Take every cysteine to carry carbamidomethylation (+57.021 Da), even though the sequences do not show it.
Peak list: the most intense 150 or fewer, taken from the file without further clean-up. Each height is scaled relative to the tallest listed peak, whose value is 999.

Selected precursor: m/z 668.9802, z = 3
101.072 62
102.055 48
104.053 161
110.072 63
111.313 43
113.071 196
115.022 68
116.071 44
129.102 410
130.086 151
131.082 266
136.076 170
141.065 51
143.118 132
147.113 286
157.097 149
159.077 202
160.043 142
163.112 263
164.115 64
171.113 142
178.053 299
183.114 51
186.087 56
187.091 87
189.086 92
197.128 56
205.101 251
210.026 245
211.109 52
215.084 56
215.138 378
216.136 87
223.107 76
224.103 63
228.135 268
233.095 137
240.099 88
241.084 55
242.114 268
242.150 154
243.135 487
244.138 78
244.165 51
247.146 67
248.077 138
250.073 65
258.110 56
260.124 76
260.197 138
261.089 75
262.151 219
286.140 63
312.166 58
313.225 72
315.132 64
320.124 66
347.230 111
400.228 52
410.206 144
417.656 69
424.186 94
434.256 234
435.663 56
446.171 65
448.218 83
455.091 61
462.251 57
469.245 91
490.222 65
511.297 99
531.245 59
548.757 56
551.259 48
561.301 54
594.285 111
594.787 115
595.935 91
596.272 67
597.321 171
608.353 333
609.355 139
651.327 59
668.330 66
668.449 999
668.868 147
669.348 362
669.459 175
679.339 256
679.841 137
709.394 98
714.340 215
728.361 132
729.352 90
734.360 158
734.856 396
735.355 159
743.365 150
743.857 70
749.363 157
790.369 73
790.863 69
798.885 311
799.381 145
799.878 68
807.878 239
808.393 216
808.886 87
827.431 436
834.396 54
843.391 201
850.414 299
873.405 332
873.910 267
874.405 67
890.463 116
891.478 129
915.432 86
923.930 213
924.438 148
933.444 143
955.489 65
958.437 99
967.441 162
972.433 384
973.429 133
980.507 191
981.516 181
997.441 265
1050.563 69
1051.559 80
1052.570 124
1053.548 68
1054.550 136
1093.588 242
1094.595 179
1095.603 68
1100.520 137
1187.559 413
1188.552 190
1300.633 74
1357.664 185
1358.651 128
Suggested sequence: ASTMEQGISKEDMYSSLK, probability 0.99
PTMs: none; Chemical formula: C83H137N21O32S2; Calculated mass: 2003.9180 Da; Intensity explained: 39%; Bond coverage: 17 of 17; Neutral mass: 2003.919 Da; Order not fixed by the main ion series: none
Peak identities: 147.113: y1; 260.197: y2; 347.230: y3; 434.256: y4; 597.321: y5; 728.361: y6; 843.391: y7; 972.433: y8; 1100.520: y9; 1187.559: y10; 594.285: y10^2+; 1300.633: y11; 1357.664: y12; 679.339: y12^2+; 743.365: y13^2+; 807.878: y14^2+; 873.405: y15^2+; 923.930: y16^2+; 967.441: y17^2+; 159.077: b2; 260.124: b3; 129.102: y1-H2O; 130.086: y1-NH3; 734.360: y13-H2O^2+; 734.856: y13-NH3^2+; 798.885: y14-H2O^2+; 915.432: y16-NH3^2+; 958.437: y17-H2O^2+; 141.065: b2-H2O; 242.114: b3-H2O; 131.082: a2; 315.132: internal EQG; 320.124: internal STM; 446.171: internal MEQG; 101.072: immonium Q; 102.055: immonium E; 104.053: immonium M; 136.076: immonium Y; 594.787: y10^2+ isotope; 679.841: y12^2+ isotope; 735.355: y13-NH3^2+ isotope; 799.381: y14-H2O^2+ isotope; 799.878: y14-H2O^2+ 2nd isotope; 873.910: y15^2+ isotope; 874.405: y15^2+ 2nd isotope; 924.438: y16^2+ isotope; 973.429: y8 isotope
Likely co-fragmented peptide: IGAVM(+15.99)TGMIADSR, 2+, precursor 669.33. Ions: 171.113: b2; 242.150: b3; 262.151: y2; 561.301: y5; 749.363: y7; 997.441: y9

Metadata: The protein sample was treated with trypsin for digestion. Instrument: Q Exactive; fragmentation: HCD.